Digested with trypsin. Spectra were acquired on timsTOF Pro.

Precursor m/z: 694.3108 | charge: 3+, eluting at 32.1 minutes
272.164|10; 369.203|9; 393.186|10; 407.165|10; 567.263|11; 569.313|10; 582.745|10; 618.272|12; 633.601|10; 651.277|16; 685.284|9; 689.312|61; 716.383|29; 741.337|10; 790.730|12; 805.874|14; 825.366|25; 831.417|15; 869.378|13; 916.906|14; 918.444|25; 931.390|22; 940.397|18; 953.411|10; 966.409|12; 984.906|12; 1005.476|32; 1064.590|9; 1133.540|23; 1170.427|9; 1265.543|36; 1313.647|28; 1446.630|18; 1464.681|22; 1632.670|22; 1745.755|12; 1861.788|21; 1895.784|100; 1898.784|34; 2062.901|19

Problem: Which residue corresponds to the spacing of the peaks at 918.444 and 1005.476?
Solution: The gap is 87.032, which matches serine (S), residue mass 87.032.

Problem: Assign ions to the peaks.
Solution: 272.16: b3+; 369.20: y3+; 567.26: y10++; 569.31: y5+; 689.31: y12++; 716.38: y6+; 825.37: y15++; 831.42: y7+; 918.44: y8+; 940.40: y17-NH3++; 1005.48: y9+; 1133.54: y10+; 1446.63: y13-H2O+; 1464.68: y13+

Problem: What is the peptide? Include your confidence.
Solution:
1) LASC[Carbamidomethyl]ANSPM[Oxidation]QSSDFSIGHR, 0.99